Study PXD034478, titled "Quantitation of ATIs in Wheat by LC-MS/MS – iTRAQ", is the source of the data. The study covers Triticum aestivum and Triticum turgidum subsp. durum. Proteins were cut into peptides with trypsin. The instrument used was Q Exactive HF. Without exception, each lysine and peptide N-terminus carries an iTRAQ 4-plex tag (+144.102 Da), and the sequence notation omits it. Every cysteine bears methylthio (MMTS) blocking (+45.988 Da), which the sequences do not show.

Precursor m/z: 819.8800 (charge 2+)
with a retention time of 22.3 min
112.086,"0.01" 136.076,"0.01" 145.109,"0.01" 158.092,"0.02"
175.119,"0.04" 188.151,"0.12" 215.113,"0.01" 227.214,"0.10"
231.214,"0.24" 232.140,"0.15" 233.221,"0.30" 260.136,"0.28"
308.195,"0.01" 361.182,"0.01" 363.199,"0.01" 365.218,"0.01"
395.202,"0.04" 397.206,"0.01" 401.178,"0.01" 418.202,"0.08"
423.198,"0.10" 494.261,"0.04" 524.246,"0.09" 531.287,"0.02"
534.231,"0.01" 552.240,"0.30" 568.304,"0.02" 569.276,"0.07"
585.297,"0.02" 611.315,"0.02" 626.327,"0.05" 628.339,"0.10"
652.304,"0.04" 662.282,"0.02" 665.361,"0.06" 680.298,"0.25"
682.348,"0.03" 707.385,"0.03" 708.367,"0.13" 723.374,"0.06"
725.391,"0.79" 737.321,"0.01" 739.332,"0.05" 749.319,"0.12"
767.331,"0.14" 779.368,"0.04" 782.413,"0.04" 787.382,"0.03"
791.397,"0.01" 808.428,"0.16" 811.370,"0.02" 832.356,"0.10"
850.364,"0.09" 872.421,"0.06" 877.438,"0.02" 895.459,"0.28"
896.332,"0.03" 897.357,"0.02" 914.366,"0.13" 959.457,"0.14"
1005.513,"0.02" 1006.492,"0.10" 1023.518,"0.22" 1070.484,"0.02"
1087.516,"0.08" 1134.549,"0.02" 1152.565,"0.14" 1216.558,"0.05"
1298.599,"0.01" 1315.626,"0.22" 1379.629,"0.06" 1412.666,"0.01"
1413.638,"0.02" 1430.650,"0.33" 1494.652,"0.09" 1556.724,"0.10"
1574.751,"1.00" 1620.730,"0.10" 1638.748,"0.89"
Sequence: DYEQSM[Oxidation]PPLGEGR [0.99]
Molecular formula: C66[13C]3H107N18[15N]O25S
Calculated monoisotopic mass: 1637.7477 Da
Error: -1.4 ppm
Intensity explained: 64%
Cleavages seen: 12 of 12
Order not fixed by the main ion series: none
Matched peaks:
* 175.119 = y1+
* 232.140 = y2+
* 361.182 = y3+
* 418.202 = y4+
* 531.287 = y5+
* 628.339 = y6+
* 725.391 = y7+
* 363.199 = y7++
* 872.421 = y8+
* 959.457 = y9+
* 1087.516 = y10+
* 1216.558 = y11+
* 1379.629 = y12+
* 260.136 = b1+
* 423.198 = b2+
* 552.240 = b3+
* 680.298 = b4+
* 767.331 = b5+
* 914.366 = b6+
* 158.092 = y1-NH3+
* 215.113 = y2-NH3+
* 401.178 = y4-NH3+
* 611.315 = y6-NH3+
* 707.385 = y7-H2O+
* 708.367 = y7-NH3+
* 808.428 = y8-CH4SO+
* 895.459 = y9-CH4SO+
* 1023.518 = y10-CH4SO+
* 1070.484 = y10-NH3+
* 1152.565 = y11-CH4SO+
* 1315.626 = y12-CH4SO+
* 534.231 = b3-H2O+
* 662.282 = b4-H2O+
* 749.319 = b5-H2O+
* 850.364 = b6-CH4SO+
* 395.202 = a2+
* 524.246 = a3+
* 652.304 = a4+
* 739.332 = a5+
* 811.370 = prec-NH3++
* 1638.748 = prec+
* 308.195 = int(PPL)
* 365.218 = int(PPLG)
* 397.206 = int(PLGE)
* 494.261 = int(PPLGE)
* 112.086 = immonium R-NH3
* 136.076 = immonium Y
* 145.109 = cleaved tag